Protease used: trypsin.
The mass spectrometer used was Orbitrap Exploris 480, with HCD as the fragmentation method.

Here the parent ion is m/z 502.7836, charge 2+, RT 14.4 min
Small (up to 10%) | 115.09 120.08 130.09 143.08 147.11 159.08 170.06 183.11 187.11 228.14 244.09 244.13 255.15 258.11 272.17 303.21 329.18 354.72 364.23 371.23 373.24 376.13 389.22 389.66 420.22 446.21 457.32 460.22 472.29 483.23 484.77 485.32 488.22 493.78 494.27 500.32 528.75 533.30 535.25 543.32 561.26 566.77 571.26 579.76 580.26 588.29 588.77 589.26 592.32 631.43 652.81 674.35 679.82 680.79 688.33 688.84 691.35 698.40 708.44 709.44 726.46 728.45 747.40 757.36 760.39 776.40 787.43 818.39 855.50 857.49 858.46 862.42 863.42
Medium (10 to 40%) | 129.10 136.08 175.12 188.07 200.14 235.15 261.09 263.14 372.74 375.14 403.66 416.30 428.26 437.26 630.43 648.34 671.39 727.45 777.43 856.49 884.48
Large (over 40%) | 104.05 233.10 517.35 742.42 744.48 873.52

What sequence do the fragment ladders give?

Precursor: m/z 502.7836; charge: 2+; neutral mass: 1003.553 Da.

y series, C-terminal end first, starting from the mass of water plus a proton (19.018):
y1 175.12: +156.10 = R
y2 303.21: +128.09 = K
y3 416.30: +113.09 = L/I
y4 517.35: +101.05 = T
y5 630.43: +113.08 = L/I
y6 744.48: +114.05 = N
y7 873.52: +129.04 = E
What remains between the final y ion and the whole peptide (MH+)? 131.04 = M

From the N-terminus, the b series, with one proton (1.007) as its origin:
b2 261.09: +260.08 = a gap (could be E + M, in either order)
b3 375.14: +114.05 = N
b4 488.22: +113.08 = L/I

The matched peptide is MENLTIKR, calculated mass 1003.548 Da. The ladders do not distinguish L from I.

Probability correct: 0.99
Peak identities: 744.48 (y6), 517.35 (y4), 104.05 (imm. M), 233.10 (a2), 873.52 (y7), 261.09 (b2), 630.43 (y5), 175.12 (y1), 375.14 (b3), 372.74 (y6^2+), 727.45 (y6-NH3), 437.26 (y7^2+), 428.26 (y7-H2O^2+), 416.30 (y3), 200.14 (NL-CO internal), 856.49 (y7-NH3), 494.27 (prec-NH3^2+), 303.21 (y2), 329.18 (NLT internal), 244.09 (EN internal), 364.23 (y6-NH3^2+), 493.78 (prec-H2O^2+), 228.14 (NL internal), 571.26 (b5-H2O), 726.46 (y6-H2O), 488.22 (b4), 500.32 (y4-NH3)